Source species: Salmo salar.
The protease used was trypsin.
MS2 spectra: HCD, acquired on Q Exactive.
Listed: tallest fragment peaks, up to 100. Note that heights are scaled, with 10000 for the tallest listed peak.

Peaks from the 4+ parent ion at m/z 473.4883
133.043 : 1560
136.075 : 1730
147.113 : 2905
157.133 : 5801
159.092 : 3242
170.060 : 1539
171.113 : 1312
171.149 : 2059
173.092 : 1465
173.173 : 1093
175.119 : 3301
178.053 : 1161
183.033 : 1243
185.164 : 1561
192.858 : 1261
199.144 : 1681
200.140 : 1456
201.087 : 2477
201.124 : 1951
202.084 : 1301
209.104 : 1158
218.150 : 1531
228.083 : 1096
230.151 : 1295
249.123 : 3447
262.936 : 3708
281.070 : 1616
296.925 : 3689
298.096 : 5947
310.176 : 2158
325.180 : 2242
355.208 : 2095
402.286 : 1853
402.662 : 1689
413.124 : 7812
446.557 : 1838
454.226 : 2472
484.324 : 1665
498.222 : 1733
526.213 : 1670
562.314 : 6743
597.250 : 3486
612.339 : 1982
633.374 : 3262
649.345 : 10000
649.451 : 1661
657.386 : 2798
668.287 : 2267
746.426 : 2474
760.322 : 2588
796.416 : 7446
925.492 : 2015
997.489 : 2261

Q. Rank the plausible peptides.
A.
1. C[+57.0215]HDLAAKVAEFSC[+57.0215]VRK 0.99

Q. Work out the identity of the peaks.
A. {"a1+": 133.043, "y1+": 147.113, "internal-VA": 171.113, "internal-AE-CO": 173.092, "internal-AK": 200.140, "internal-AE": 201.087, "b2+": 298.096, "y5++": 325.180, "y3+": 402.286, "b3+": 413.124, "y7-H2O++": 454.226, "b4+": 526.213, "y4+": 562.314, "b5+": 597.250, "y10++": 612.339, "y5+": 649.345, "b6+": 668.287, "y6+": 796.416}

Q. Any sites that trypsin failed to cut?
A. n = 2; after K7 and R15.

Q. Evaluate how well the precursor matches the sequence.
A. Using the theoretical m/z of 473.4883, one obtains an error of 0.0 ppm.